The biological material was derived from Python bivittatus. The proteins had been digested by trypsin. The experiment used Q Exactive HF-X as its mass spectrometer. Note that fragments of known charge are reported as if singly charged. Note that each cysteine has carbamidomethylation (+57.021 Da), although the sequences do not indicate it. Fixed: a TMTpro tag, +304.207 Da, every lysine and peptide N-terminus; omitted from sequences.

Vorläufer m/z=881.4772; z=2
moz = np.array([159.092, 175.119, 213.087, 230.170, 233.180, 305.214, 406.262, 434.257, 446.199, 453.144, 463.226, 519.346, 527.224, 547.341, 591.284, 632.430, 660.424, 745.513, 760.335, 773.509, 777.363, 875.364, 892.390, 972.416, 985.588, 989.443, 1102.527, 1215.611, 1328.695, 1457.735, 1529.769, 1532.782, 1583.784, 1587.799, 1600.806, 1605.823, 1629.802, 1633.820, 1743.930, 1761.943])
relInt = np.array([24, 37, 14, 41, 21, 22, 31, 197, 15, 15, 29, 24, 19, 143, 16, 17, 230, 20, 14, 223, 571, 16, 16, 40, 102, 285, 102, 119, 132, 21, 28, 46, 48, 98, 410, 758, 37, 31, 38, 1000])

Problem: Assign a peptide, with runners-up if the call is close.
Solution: EILLPDWQGSGSR
Conf.: 99%

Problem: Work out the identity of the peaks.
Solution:
159.09: imm(W)
175.12: y1
213.09: int PD
305.21: cleaved tag
406.26: a1
434.26: b1
446.20: y5-NH3
463.23: y5
519.35: a2
527.22: int PDWQ
547.34: b2
591.28: y6
632.43: a3
660.42: b3
745.51: a4
760.34: y7-NH3
773.51: b4
777.36: y7
875.36: y8-NH3
892.39: y8
972.42: y9-NH3
985.59: b6
989.44: y9
1102.53: y10
1215.61: y11
1328.70: y12
1761.94: p

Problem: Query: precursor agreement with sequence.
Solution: We calculate m/z 881.4764, so the error is +0.9 ppm.